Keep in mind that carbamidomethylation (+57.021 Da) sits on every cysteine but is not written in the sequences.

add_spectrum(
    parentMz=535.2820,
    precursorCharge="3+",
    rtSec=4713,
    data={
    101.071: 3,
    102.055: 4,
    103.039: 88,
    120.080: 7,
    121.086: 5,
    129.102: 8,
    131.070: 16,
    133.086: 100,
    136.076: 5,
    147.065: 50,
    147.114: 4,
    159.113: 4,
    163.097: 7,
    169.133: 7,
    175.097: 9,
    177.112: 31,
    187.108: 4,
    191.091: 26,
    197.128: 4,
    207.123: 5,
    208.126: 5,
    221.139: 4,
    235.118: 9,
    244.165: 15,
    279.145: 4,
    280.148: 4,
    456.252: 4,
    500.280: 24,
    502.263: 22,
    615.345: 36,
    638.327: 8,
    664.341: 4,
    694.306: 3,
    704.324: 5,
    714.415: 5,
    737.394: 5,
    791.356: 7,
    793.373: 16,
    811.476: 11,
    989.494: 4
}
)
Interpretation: VSSKDFEPVIGSNPK
Match probability: 99%
Could also be: -
Mods: none
Chemical formula: C71H114N18O24
Monoisotopic mass: 1602.8253 Da
Precursor error: -0.7 ppm
Bond coverage: 8 of 14
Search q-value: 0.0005
Species: Saccharomyces cerevisiae
Order taken from the database: V1-S2, S3-F6, G11-N13
Marked peaks: 147.114 [y1] | 244.165 [y2] | 502.263 [y5] | 615.345 [y6] | 714.415 [y7] | 811.476 [y8] | 187.108 [b2] | 664.341 [b6] | 793.373 [b7] | 989.494 [b9] | 129.102 [y1-H2O] | 159.113 [a2] | 102.055 [E immonium] | 120.080 [F immonium]

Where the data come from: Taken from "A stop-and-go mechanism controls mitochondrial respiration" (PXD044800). Origin (species): Saccharomyces cerevisiae. Cleavage enzyme: trypsin. Source instrument: Orbitrap Exploris 480.